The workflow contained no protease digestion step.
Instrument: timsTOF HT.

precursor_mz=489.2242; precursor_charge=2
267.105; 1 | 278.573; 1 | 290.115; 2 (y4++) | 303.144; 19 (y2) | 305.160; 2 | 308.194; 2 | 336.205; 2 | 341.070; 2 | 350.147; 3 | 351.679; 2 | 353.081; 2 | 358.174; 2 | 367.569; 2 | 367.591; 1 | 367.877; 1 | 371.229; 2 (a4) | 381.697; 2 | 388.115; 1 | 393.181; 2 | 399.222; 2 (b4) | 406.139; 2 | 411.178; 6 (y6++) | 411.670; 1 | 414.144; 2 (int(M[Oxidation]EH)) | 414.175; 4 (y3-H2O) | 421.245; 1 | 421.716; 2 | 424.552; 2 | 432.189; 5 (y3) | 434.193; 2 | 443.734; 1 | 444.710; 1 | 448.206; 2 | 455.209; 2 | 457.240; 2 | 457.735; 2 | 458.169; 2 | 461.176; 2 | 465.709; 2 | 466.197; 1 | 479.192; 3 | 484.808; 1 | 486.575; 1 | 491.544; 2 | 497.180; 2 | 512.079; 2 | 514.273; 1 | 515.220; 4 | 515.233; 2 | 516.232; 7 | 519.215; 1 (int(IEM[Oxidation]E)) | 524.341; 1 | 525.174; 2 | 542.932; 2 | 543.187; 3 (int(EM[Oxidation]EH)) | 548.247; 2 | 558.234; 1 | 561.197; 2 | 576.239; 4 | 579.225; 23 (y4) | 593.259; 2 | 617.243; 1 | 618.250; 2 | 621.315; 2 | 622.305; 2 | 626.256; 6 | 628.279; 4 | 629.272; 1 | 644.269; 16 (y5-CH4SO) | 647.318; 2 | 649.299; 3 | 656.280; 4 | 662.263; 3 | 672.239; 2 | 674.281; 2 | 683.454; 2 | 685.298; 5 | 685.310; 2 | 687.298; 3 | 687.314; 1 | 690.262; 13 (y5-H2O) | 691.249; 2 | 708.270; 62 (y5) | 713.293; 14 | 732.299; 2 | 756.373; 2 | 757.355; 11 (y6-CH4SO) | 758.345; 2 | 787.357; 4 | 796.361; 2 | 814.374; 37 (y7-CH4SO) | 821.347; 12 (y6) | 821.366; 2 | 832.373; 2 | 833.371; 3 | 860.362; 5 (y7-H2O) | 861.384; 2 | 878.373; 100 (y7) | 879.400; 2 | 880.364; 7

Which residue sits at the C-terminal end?
It is phenylalanine (F).

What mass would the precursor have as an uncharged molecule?
M = (m/z − 1.00728) × 2 = 976.434 Da.

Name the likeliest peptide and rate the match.
VGIEM[Oxidation]EHF [firm]

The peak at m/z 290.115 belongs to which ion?
The ion y4++ gives the peak at m/z 290.115; it corresponds to the last 4 residues (MEHF), charge 2+.

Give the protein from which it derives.
Tyrosine aminotransferase (Tat, Q8QZR1), residues 376 to 383.

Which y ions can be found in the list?
y2, y3, y4, y5, y6 and y7.